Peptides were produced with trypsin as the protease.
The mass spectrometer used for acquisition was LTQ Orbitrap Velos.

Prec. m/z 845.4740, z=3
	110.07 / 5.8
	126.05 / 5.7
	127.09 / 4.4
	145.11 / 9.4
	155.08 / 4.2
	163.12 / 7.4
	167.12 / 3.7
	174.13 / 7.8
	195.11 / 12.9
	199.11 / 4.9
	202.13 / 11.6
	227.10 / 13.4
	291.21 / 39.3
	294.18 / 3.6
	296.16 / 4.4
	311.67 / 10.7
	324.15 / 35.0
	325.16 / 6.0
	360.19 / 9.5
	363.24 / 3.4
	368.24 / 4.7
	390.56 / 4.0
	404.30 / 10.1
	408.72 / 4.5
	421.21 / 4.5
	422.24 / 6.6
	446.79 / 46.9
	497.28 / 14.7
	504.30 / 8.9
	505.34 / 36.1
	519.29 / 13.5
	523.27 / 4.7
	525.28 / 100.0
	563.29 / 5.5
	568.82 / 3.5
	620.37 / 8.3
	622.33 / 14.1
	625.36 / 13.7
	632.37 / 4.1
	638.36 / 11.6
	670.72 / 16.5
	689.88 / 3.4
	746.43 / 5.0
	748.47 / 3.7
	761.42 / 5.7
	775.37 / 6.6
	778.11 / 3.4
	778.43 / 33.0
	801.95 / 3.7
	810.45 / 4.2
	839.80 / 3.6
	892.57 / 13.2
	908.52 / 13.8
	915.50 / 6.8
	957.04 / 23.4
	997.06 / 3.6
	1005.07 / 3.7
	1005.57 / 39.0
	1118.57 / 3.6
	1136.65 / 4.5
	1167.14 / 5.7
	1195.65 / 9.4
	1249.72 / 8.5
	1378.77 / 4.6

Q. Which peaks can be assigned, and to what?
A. 291.21 y1; 404.30 y2; 505.34 y3; 620.37 y4; 892.57 y5; 446.79 y5++; 504.30 y6++; 568.82 y7++; 1249.72 y8; 625.36 y8++; 1378.77 y9; 689.88 y9++; 746.43 y10++; 810.45 y11++; 908.52 y13++; 957.04 y14++; 1005.57 y15++; 1167.14 y18++; 778.43 y18+++; 202.13 b1; 525.28 b4; 622.33 b5; 915.50 b8; 801.95 y11-NH3++; 997.06 y15-NH3++; 174.13 a1; 368.24 a3; 497.28 a4; 167.12 int(PP-CO); 195.11 int(PP); 199.11 int(PE-CO); 227.10 int(PE); 294.18 int(PPV); 324.15 int(PPE); 421.21 int(PPEP); 422.24 int(PPVQ); 519.29 int(PPPVQ); 632.37 int(PPPVQL)

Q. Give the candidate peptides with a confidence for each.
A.
- (itraq4)-GPPEPPPVQLELEDK(itraq4)DTLK(itraq4), probability 0.99